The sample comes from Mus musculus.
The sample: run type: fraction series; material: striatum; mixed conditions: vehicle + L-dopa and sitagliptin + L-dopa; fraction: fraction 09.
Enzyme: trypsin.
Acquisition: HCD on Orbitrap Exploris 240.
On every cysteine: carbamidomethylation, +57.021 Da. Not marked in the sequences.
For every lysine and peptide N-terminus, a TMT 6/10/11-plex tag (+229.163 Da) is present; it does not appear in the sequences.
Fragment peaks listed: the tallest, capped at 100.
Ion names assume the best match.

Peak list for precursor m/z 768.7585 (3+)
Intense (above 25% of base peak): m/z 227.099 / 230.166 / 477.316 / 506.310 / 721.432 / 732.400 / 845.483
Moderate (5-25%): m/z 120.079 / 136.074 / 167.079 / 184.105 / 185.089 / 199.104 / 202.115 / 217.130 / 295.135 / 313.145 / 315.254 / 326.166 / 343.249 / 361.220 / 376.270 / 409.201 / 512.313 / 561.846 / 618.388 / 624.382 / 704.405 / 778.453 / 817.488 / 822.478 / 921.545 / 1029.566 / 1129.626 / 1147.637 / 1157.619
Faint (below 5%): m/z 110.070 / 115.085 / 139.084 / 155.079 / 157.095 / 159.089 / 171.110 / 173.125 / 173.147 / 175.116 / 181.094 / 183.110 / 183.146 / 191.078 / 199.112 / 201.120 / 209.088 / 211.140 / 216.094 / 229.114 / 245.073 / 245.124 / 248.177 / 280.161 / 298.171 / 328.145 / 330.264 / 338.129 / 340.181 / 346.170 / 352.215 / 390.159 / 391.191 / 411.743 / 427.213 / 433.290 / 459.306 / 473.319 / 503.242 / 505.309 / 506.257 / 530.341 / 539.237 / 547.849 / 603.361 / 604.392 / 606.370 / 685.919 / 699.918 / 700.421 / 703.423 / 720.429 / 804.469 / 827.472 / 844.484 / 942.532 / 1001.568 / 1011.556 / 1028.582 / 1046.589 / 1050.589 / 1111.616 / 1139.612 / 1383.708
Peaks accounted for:
376.270,y1
477.316,y2
624.382,y3
721.432,y4
361.220,y4++
822.478,y5
411.743,y5++
921.545,y6
1050.589,y7
1147.637,y8
343.249,b1
506.310,b2
603.361,b3
732.400,b4
845.483,b5
942.532,b6
1029.566,b7
1157.619,b8
1383.708,b10
459.306,y2-H2O
606.370,y3-H2O
703.423,y4-H2O
704.405,y4-NH3
352.215,y4-H2O++
804.469,y5-H2O
1129.626,y8-H2O
827.472,b5-H2O
1011.556,b7-H2O
1139.612,b8-H2O
315.254,a1
817.488,a5
1001.568,a7
157.095,int PS-CO
167.079,int PS-H2O
171.110,int TP-CO
173.125,int VT-CO
181.094,int TP-H2O
183.110,int VT-H2O
183.146,int LP-CO
185.089,int PS
199.104,int TP
201.120,int VT
209.088,int PE-H2O
211.140,int LP
216.094,int SQ
217.130,int PF-CO
227.099,int PE
229.114,int EV
245.124,int PF
280.161,int LPS-H2O
295.135,int PSQ-H2O
298.171,int LPS
313.145,int PSQ
326.166,int PEV
340.181,int PEL
346.170,int TPF
390.159,int YPE
427.213,int ELPS
503.242,int YPEL
539.237,int PSQPE
120.079,imm(F)
136.074,imm(Y)
230.166,whole tag
Peptide call: LYPELPSQPEVTPFTK (almost certain, 99%)
Molecular formula: C103[13C]8H172N20[15N]2O30
Calculated monoisotopic mass: 2303.2819 Da
Matched intensity: 86%
Organism: Mus musculus
Observed mass: 2303.254 Da